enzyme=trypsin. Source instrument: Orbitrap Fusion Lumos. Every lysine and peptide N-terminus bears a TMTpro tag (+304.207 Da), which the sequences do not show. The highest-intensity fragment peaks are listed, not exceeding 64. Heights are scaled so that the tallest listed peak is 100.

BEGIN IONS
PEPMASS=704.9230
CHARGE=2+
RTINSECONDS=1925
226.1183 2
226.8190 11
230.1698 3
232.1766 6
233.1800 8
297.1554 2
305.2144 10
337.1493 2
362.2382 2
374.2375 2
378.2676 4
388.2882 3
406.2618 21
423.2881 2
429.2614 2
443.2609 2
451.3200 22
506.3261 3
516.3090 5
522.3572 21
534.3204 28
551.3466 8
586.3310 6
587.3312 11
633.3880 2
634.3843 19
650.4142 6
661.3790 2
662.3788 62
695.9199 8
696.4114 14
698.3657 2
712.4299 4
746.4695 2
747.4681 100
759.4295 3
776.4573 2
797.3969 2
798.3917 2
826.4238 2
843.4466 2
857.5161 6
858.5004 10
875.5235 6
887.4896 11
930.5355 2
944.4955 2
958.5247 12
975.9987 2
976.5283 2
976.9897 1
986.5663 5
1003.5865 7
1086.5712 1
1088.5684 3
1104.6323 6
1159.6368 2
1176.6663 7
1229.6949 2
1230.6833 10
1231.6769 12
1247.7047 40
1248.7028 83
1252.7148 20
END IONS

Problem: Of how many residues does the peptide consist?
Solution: The peptide has 7 residues.

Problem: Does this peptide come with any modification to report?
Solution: No, none to report.

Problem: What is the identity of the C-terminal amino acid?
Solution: K, that is, lysine.

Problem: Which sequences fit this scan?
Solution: TQQPQAK (prob. 99%)

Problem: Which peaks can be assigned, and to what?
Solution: 226.1183 [internal-QP]; 297.1554 [internal-PQA]; 305.2144 [cleaved tag]; 374.2375 [y4 2+]; 378.2676 [a1]; 406.2618 [b1]; 451.3200 [y1]; 506.3261 [a2]; 516.3090 [b2-H2O]; 522.3572 [y2]; 534.3204 [b2]; 633.3880 [y3-NH3]; 634.3843 [a3]; 650.4142 [y3]; 662.3788 [b3]; 695.9199 [prec-H2O 2+]; 696.4114 [prec-NH3 2+]; 747.4681 [y4]; 759.4295 [b4]; 858.5004 [y5-NH3]; 875.5235 [y5]; 887.4896 [b5]; 930.5355 [a6]; 958.5247 [b6]; 986.5663 [y6-NH3]; 1003.5865 [y6]

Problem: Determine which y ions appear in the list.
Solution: y1, y2, y3, y4, y5 and y6.